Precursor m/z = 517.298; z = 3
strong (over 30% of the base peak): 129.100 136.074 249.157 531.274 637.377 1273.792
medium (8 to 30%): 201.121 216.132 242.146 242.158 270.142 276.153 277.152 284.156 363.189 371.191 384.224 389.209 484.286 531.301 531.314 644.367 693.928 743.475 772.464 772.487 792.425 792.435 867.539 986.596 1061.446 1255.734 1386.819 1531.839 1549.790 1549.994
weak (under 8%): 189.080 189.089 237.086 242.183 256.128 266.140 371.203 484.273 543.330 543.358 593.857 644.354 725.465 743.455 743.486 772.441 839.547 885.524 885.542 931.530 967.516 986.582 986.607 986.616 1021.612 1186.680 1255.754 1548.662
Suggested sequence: YLSTVTIKIPASKE
Confidence: confident
PTMs: none
Formula: C71H120N16O22
Monoisotopic mass: 1548.8763 Da
Cleavages seen: 11 of 13
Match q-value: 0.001
Protein: Complement C3 (C3, Q2UVX4)
Species: Bos taurus
Observed mass: 1548.872 Da
Order not shown by the fragments: P10-A11, K13-E14
Ions assigned: a2 (249.157), y12^2 (637.377), imm. Y (136.074), y5 (531.274), b2 (277.152), y7 (772.464), y3 (363.189), internal-PASK (384.224), internal-SK (216.132), y13^2 (693.928), y13 (1386.819), y12-18 (1255.734), internal-STVT (389.209), y6 (644.367), y2 (276.153), y8-18 (867.539), internal-LS (201.121), internal-IK (242.183), y5^2 (266.140), y8 (885.542), internal-ST (189.089), y10^2 (543.330), internal-PAS (256.128), y11 (1186.680), y11^2 (593.857), y9 (986.582)

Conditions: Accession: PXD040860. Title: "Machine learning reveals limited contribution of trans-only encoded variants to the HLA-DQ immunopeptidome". The sample is from Homo sapiens. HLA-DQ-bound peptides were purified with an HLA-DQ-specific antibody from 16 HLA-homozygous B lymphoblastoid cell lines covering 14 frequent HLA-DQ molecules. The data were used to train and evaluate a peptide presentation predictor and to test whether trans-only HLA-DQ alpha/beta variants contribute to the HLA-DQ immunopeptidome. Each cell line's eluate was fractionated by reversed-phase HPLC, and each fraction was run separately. Sample details: run type: fraction series; strain: IHW09060; material: HLA-homozygous B lymphoblastoid cells; medium: RPMI with 15% fetal bovine serum and sodium pyruvate; extract: HLA-DQ-bound peptides (SPVL3 antibody affinity eluate); fraction: RP-HPLC fraction 20. Sample preparation did not include digestion with a protease. Acquisition instrument: TripleTOF 5600.